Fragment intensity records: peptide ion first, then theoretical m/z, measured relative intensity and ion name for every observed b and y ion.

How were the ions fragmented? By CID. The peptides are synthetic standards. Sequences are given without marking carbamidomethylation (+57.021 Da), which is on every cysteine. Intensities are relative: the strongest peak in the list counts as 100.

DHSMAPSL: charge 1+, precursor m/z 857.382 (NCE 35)
253.093	4	b(2)
316.187	7	y(3)
340.125	6	b(3)
387.224	2	y(4)
471.166	12	b(4)
518.264	1	y(5)
542.203	100	b(5)
605.296	3	y(6)
639.255	3	b(6)
726.288	6	b(7)
742.355	5	y(7)

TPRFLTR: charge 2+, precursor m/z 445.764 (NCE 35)
175.119	88	y(1)
199.108	5	b(2)
251.642	2	b(4)++
268.663	1	y(4)++
276.167	28	y(2)
308.184	2	b(5)++
346.714	56	y(5)++
355.209	10	b(3)
358.708	22	b(6)++
389.251	27	y(3)
395.240	75	y(6)++
502.277	7	b(4)
536.319	100	y(4)
615.361	29	b(5)
692.420	2	y(5)
716.409	64	b(6)
789.473	1	y(6)

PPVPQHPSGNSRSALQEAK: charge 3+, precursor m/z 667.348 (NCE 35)
195.113	1	b(2)
218.150	6	y(2)
238.129	1	y(4)++
294.181	9	b(3)
330.190	1	y(6)++
347.193	2	y(3)
377.206	1	b(7)++
391.234	3	b(4)
420.722	1	b(8)++
475.251	2	y(4)
495.272	2	y(9)++
506.254	2	b(10)++
519.293	4	b(5)
549.770	3	b(11)++
552.294	10	y(10)++
580.805	4	y(11)++
588.335	5	y(5)
624.321	7	y(12)++
627.821	9	b(12)++
656.352	26	b(6)
659.372	13	y(6)
671.337	1	b(13)++
672.847	7	y(13)++
706.855	5	b(14)++
741.376	13	y(14)++
746.404	4	y(7)
753.404	1	b(7)
763.397	9	b(15)++
840.436	3	b(8)
853.932	100	y(16)++
891.948	97	b(17)++
897.458	2	b(9)
902.505	1	y(8)
903.466	17	y(17)++
927.466	37	b(18)++
951.993	15	y(18)++
989.537	1	y(9)
1011.501	1	b(10)
1098.533	1	b(11)
1103.580	1	y(10)
1160.602	1	y(11)
1247.634	1	y(12)
1344.687	2	y(13)

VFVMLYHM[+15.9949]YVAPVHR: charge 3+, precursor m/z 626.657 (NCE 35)
247.144	11	b(2)
254.653	4	y(4)++
290.172	3	y(5)++
312.178	1	y(2)
346.213	5	b(3)
411.246	2	y(3)
421.238	1	y(7)++
477.253	3	b(4)
508.299	24	y(4)
519.251	3	b(8)++
563.285	9	y(9)++
579.336	26	y(5)
590.337	11	b(5)
600.783	16	b(9)++
644.816	18	y(10)++
650.317	13	b(10)++
678.405	4	y(6)
685.835	6	b(11)++
701.358	15	y(11)++
734.362	1	b(12)++
753.400	2	b(6)
766.879	39	y(12)++
816.413	100	y(13)++
841.468	2	y(7)
852.425	3	b(14)++
889.947	5	y(14)++
890.459	8	b(7)
988.503	1	y(8)
1037.495	1	b(8)
1125.562	1	y(9)
1200.558	3	b(9)
1299.626	2	b(10)
1370.664	1	b(11)

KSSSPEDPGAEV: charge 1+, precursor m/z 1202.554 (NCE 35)
375.187	1	y(4)
390.198	1	b(4)
472.240	6	y(5)
487.251	1	b(5)
587.267	1	y(6)
616.294	3	b(6)
716.310	1	y(7)
731.321	100	b(7)
813.362	7	y(8)
828.373	1	b(8)
885.395	1	b(9)
900.395	2	y(9)
956.432	5	b(10)
987.427	1	y(10)
1074.459	2	y(11)
1085.475	11	b(11)

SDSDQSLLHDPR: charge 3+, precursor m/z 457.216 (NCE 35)
136.589	1	y(2)++
175.119	8	y(1)
194.103	1	y(3)++
203.066	19	b(2)
262.632	1	y(4)++
272.172	100	y(2)
290.098	2	b(3)
319.174	1	y(5)++
387.199	5	y(3)
405.125	3	b(4)
419.233	5	y(7)++
483.262	11	y(8)++
492.225	2	b(9)++
524.258	2	y(4)
533.184	2	b(5)
540.775	60	y(9)++
549.739	66	b(10)++
584.291	83	y(10)++
620.216	1	b(6)
637.342	1	y(5)
641.805	4	y(11)++
733.300	1	b(7)
750.426	1	y(6)
837.458	1	y(7)
846.384	1	b(8)
1098.470	1	b(10)

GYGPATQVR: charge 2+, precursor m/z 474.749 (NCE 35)
175.119	2	y(1)
221.092	9	b(2)
252.150	1	y(4)++
274.187	5	y(2)
278.114	8	b(3)
287.669	1	y(5)++
336.195	38	y(6)++
364.706	100	y(7)++
375.166	1	b(4)
402.246	7	y(3)
446.203	7	b(5)
446.238	7	y(8)++
503.294	11	y(4)
547.251	3	b(6)
574.331	5	y(5)
671.383	16	y(6)
675.310	2	b(7)
728.405	39	y(7)
774.378	3	b(8)

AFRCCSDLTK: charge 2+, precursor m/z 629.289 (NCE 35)
219.113	1	b(2)
248.160	17	y(2)
348.141	1	b(5)++
361.245	32	y(3)
362.171	7	y(6)++
375.214	7	b(3)
391.657	5	b(6)++
449.171	8	b(7)++
476.271	4	y(4)
505.713	7	b(8)++
520.237	7	y(8)++
535.245	8	b(4)
556.237	20	b(9)++
563.304	10	y(5)
593.771	13	y(9)++
695.275	7	b(5)
723.334	5	y(6)
782.307	18	b(6)
883.365	8	y(7)
897.334	100	b(7)
1010.418	49	b(8)
1039.466	3	y(8)
1111.466	40	b(9)
1186.534	1	y(9)

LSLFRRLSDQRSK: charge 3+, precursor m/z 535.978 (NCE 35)
201.123	3	b(2)
234.145	1	y(2)
259.656	1	y(4)++
309.192	1	b(5)++
314.207	1	b(3)
317.169	1	y(5)++
387.243	6	b(6)++
390.246	31	y(3)
417.227	1	y(7)++
443.785	4	b(7)++
461.276	1	b(4)
487.301	72	b(8)++
495.278	8	y(8)++
518.305	63	y(4)
544.814	100	b(9)++
573.329	2	y(9)++
608.844	3	b(10)++
617.377	7	b(5)
633.331	3	y(5)
686.894	9	b(11)++
703.405	4	y(11)++
720.363	3	y(6)
730.410	10	b(12)++
773.478	1	b(6)
833.448	3	y(7)
886.562	1	b(7)
973.594	1	b(8)
1088.621	1	b(9)
1216.680	1	b(10)

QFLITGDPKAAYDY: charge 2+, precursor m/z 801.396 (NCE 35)
276.134	6	b(2)
297.108	10	y(2)
389.218	24	b(3)
460.171	8	y(3)
500.225	2	y(9)++
502.302	13	b(4)
531.209	9	y(4)
536.295	1	b(10)++
550.748	1	y(10)++
571.814	2	b(11)++
602.246	6	y(5)
603.350	11	b(5)
607.290	2	y(11)++
653.346	7	b(12)++
660.372	3	b(6)
663.832	2	y(12)++
710.859	44	b(13)++
730.341	1	y(6)
737.367	1	y(13)++
775.398	49	b(7)
827.393	100	y(7)
872.451	1	b(8)
942.420	11	y(8)
999.442	46	y(9)
1000.546	17	b(9)
1071.583	4	b(10)
1100.490	84	y(10)
1142.620	13	b(11)
1213.573	26	y(11)
1305.684	16	b(12)
1326.658	12	y(12)
1420.711	1	b(13)
1473.726	1	y(13)